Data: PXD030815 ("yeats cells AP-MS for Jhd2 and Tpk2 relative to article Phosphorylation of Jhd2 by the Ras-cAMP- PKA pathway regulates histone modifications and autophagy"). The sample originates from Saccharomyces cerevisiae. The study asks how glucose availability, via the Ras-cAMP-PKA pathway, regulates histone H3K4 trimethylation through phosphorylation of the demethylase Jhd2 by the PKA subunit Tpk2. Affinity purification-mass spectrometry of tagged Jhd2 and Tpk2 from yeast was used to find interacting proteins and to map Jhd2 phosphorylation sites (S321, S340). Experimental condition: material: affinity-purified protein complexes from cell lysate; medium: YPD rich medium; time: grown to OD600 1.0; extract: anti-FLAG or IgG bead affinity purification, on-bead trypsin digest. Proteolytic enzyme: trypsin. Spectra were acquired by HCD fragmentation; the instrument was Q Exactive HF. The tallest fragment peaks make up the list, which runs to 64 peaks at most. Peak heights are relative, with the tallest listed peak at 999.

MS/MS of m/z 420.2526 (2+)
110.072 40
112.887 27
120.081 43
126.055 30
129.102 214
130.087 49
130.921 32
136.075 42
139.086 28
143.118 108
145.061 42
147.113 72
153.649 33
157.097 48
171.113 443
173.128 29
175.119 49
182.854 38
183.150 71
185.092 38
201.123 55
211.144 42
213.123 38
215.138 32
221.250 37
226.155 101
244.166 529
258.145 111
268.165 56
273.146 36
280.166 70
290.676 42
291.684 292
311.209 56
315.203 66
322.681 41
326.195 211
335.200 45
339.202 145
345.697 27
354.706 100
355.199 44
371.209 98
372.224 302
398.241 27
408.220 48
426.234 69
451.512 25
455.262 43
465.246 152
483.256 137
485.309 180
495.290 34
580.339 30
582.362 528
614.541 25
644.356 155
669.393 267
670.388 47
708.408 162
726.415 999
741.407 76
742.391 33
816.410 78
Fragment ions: {"129.102": "y1-H2O", "130.087": "y1-NH3", "143.118": "a2", "145.061": "int GS", "147.113": "y1", "157.097": "int SP-CO", "171.113": "b2", "183.150": "int PL-CO", "185.092": "int SP", "211.144": "int PL", "226.155": "y2-H2O", "244.166": "y2", "258.145": "b3", "268.165": "int PLG", "291.684": "y6(2+)", "315.203": "y3", "326.195": "y7-H2O(2+)", "335.200": "y7(2+)", "339.202": "int PLGA", "354.706": "y8-H2O(2+)", "355.199": "b4", "372.224": "y4", "485.309": "y5", "582.362": "y6", "669.393": "y7", "708.408": "y8-H2O", "726.415": "y8"}
Candidates: {"IGSPLGAPK": "99%"}
Calculated mass: 838.4913 Da
Precursor error: -0.7 ppm
Explained intensity: 73%
Cleavages seen: 8 of 8
Species: Saccharomyces cerevisiae
Termini: one end was not made by the enzyme